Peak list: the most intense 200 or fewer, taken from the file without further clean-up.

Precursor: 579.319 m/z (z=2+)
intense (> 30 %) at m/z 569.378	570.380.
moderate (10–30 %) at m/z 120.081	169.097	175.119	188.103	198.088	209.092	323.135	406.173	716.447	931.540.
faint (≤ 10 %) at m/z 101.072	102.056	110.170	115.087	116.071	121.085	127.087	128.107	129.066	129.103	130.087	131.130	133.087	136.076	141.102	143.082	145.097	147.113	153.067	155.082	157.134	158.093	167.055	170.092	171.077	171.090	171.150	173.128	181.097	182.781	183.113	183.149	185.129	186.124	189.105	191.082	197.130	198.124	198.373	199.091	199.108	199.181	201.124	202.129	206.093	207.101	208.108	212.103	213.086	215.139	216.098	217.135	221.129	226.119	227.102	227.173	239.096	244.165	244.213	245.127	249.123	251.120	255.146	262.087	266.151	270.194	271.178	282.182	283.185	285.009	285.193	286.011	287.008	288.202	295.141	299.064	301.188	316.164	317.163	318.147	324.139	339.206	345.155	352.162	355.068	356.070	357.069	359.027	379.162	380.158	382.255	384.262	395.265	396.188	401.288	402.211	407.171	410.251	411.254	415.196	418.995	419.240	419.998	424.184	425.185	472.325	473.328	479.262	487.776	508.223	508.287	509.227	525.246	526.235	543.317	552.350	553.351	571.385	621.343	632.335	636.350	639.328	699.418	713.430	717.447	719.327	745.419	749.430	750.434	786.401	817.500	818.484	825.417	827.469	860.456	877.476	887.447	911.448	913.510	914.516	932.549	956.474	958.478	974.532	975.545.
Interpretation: EPNTFPAILR
Assignment confidence: 0.99
Competing matches: none in contention
Molecular formula: C53H84N14O15
Backbone bonds with an ion: 8 of 9
From protein: N-acetylglucosamine-6-sulfatase (GNS, P15586)
Organism: Homo sapiens
Peak assignments: a1+ (102.056), imm. F (120.081), imm. F isotope (121.085), int PA-CO (141.102), int AI-CO (157.134), y1-NH3+ (158.093), int PA (169.097), y1+ (175.119), int AI (185.129), int NT-CO (188.103), int NT-CO isotope (189.105), int NT-H2O (198.088), int NT-H2O isotope (199.091), a2+ (199.108), b2-H2O+ (209.092), int PN (212.103), int NT (216.098), int FP-CO (217.135), int TF-CO (221.129), b2+ (227.102), int FP (245.127), int TF (249.123), y2-H2O+ (270.194), y2-NH3+ (271.178), int PAI (282.182), int PAI isotope (283.185), y5++ (285.193), y2+ (288.202), int FPA (316.164), b3-H2O+ (323.135), b3-H2O+ isotope (324.139), y3-NH3+ (384.262), int PAIL (395.265), y3+ (401.288), b4-H2O+ (424.184), b4-H2O+ isotope (425.185), y4+ (472.325), y4+ isotope (473.328), y5-NH3+ (552.350), y5-NH3+ isotope (553.351), y5+ (569.378), y5+ isotope (570.380), y5+ 2nd isotope (571.385), y6-NH3+ (699.418), y6+ (716.447), y6+ isotope (717.447), y7+ (817.500), y8-NH3+ (914.516), y8+ (931.540), y8+ isotope (932.549)

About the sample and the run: The sample was taken from Homo sapiens. The sample: material: primary macrophages; treatment: influenza A virus infection (H3N2 Udorn); time: 6 h; extract: phosphopeptide enrichment (iron affinity); method: Q Exactive positive DDA top10 HCD, 110 min gradient. Fragmentation type: HCD.